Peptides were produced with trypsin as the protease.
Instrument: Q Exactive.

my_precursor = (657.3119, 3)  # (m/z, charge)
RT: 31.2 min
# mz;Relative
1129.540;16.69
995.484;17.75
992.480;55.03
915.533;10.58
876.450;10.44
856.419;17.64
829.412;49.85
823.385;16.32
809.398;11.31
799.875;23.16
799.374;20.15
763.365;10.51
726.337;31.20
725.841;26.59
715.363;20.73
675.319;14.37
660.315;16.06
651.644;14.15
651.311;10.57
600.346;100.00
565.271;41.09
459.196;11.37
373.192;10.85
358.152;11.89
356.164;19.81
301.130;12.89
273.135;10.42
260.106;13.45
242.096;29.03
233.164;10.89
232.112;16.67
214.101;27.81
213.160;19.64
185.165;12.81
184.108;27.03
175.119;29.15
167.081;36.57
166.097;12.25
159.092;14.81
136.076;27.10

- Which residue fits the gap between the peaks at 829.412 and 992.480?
  They sit 163.068 apart, and that matches tyrosine (Y) (residue mass 163.063).

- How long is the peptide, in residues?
  A total of 17 residues.

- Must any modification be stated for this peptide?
  Nope.

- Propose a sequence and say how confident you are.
  * QMLFTGYHYNDGPTAVR (confidence 0.99)

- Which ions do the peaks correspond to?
  175.12 is y1+, 600.35 is y6+, 829.41 is y8+, 992.48 is y9+, 1129.54 is y10+, 565.27 is y10++, 675.32 is y12++, 725.84 is y13++, 799.37 is y14++, 260.11 is b2+, 373.19 is b3+, 242.10 is b2-H2O+, 356.16 is b3-NH3+, 660.32 is b6-H2O+, 823.39 is b7-H2O+, 232.11 is a2+, 651.31 is parent-H2O+++, 651.64 is parent-NH3+++, 273.14 is internal-YH-CO, 301.13 is internal-YH, 358.15 is internal-GYH, 459.20 is internal-TGYH, 136.08 is Y immonium, 726.34 is y13++ 13C, 799.88 is y14++ 13C

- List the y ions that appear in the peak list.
  y1, y6, y8, y9, y10, y12, y13 and y14.

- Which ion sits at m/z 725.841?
  The annotation at m/z 725.841 is y13++, which stands for the last 13 residues (TGYHYNDGPTAVR), charge 2+.

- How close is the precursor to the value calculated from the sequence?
  That is an error of -0.7 ppm, since the calculated m/z is 657.3124.

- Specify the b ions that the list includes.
  b2 and b3.